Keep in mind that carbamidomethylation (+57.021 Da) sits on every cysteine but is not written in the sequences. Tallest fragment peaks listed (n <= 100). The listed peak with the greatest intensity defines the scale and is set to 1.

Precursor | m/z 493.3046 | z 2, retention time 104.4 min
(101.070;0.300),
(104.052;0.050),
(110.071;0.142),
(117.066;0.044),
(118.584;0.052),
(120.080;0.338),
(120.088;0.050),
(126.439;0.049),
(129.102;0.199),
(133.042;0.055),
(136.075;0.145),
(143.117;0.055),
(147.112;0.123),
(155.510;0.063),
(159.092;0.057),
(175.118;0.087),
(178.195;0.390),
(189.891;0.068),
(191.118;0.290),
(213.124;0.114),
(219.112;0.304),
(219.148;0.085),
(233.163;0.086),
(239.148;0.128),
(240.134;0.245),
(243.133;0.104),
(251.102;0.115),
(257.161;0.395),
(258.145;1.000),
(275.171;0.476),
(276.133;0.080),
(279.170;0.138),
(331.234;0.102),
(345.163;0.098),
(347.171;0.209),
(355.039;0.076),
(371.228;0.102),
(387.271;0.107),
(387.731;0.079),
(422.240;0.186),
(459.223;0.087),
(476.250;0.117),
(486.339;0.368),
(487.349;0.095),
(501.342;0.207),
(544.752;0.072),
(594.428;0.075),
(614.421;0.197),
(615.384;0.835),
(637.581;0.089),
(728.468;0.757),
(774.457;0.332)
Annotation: 117.066 [a2], 175.118 [y1], 240.134 [b3-18], 257.161 [y2-17], 258.145 [b3], 371.228 [b4], 387.271 [y3], 486.339 [y4], 615.384 [y5], 728.468 [y6]
Shortlist:
  SGLLEVLVR, probability 80%
  KELNLLQK, probability 10%
More than one sequence is compatible with the scan.

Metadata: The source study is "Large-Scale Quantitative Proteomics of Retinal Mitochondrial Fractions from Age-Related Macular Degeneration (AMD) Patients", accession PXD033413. The sample material stems from Homo sapiens. Digested with trypsin. Source instrument: Orbitrap Fusion Lumos.